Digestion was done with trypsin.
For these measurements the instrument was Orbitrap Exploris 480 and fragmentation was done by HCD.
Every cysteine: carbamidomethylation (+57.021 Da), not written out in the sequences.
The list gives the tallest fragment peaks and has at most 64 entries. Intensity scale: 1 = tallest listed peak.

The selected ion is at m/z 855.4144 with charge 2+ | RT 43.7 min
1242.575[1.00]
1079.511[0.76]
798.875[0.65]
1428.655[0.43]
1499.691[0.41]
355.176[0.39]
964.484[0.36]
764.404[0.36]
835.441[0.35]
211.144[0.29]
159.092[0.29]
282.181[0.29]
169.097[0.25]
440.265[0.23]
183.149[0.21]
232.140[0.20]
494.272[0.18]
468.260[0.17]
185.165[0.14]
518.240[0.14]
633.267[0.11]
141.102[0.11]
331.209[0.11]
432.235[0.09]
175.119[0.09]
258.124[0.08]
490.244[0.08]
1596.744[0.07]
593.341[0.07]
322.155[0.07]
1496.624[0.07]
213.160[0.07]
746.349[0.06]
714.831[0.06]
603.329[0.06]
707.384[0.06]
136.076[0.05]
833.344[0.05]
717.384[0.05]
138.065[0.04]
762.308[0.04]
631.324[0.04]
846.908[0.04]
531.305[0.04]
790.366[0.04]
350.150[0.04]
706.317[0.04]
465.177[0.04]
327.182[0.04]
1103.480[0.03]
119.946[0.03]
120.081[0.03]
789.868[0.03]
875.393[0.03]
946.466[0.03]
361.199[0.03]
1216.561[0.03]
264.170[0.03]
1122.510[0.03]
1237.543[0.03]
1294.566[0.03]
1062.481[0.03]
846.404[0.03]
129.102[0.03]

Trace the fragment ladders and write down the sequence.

The precursor m/z of 855.4144 at charge 2+ translates to a neutral mass of 1708.814 Da.

y-ion series, C-terminus onward, starting at 19.018 (water plus a proton):
y1 175.119: +156.101 = R
y2 232.140: +57.021 = G
y3 331.209: +99.069 = V
y4 494.272: +163.063 = Y
y5 593.341: +99.069 = V
y6 707.384: +114.043 = N
y7 764.404: +57.020 = G
y8 835.441: +71.037 = A
y9 964.484: +129.043 = E
y10 1079.511: +115.027 = D
y11 1242.575: +163.064 = Y
y12 1428.655: +186.080 = W
y13 1499.691: +71.036 = A
y14 1596.744: +97.053 = P
Last y ion to MH+: 113.08 = L/I

With a proton (1.007) as the starting point, the b ladder from the N-terminus reads:
b2 211.144: +210.137 = a gap, perhaps L/I + P
b3 282.181: +71.037 = A
b4 468.260: +186.079 = W
b5 631.324: +163.064 = Y
b6 746.349: +115.025 = D
b7 875.393: +129.044 = E
b? 1216.561: +341.168 = a gap of unknown composition

Sequence matched: IPAWYDEAGNVYVGR (theoretical mass 1708.821 Da). Note that the steps do not separate L from I.

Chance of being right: 99%
Annotation:
- 175.119: y1 +R
- 232.140: y2 +G
- 331.209: y3 +V
- 494.272: y4 +Y
- 593.341: y5 +V
- 707.384: y6 +N
- 764.404: y7 +G
- 835.441: y8 +A
- 964.484: y9 +E
- 1079.511: y10 +D
- 1242.575: y11 +Y
- 1428.655: y12 +W
- 714.831: y12^2+
- 1499.691: y13 +A
- 1596.744: y14 +P
- 798.875: y14^2+
- 211.144: b2 +IP
- 282.181: b3 +A
- 468.260: b4 +W
- 631.324: b5 +Y
- 746.349: b6 +D
- 875.393: b7 +E
- 1216.561: b11
- 946.466: y9-H2O
- 1062.481: y10-NH3
- 706.317: y12-NH3^2+
- 789.868: y14-H2O^2+
- 790.366: y14-NH3^2+
- 264.170: b3-H2O
- 183.149: a2
- 440.265: a4
- 603.329: a5
- 846.404: parent-H2O^2+
- 846.908: parent-NH3^2+
- 141.102: internal-PA-CO
- 169.097: internal-PA
- 258.124: internal-AW
- 322.155: internal-WY-CO
- 350.150: internal-WY
- 355.176: internal-PAW
- 465.177: internal-WYD
- 518.240: internal-PAWY
- 633.267: internal-PAWYD
- 762.308: internal-PAWYDE
- 136.076: imm(Y)
- 159.092: imm(W)